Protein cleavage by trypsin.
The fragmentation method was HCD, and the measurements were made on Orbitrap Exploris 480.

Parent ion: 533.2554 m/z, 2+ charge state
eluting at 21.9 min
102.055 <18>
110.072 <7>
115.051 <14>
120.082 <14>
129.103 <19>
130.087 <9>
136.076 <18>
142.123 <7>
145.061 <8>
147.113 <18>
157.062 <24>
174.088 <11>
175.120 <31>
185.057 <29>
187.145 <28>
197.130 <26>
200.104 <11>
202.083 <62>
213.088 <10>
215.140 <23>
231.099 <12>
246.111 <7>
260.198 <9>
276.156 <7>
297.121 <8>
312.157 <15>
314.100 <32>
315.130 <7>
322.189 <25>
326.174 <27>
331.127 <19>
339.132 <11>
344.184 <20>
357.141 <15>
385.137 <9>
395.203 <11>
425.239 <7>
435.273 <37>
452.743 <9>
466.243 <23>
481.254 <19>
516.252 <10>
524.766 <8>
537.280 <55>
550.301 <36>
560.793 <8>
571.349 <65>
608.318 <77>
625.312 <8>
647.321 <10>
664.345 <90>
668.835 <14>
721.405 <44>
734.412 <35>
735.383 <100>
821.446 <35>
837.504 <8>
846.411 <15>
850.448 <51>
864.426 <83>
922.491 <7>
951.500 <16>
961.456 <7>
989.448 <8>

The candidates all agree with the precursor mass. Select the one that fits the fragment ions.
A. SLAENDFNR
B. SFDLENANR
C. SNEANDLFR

Select C (SNEANDLFR). The counts of b and y ions that match are 1 for A, 1 for B and 9 for C.

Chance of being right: 0.99
Peak assignments:
102.055: immonium E
120.082: immonium F
174.088: a2
175.120: y1
185.057: b2-NH3
202.083: b2
297.121: int. NEA-H2O
314.100: b3-NH3
315.130: int. NEA
322.189: y2
331.127: b3
385.137: b4-NH3
435.273: y3
550.301: y4
647.321: y5-NH3
664.345: y5
735.383: y6
846.411: y7-H2O
864.426: y7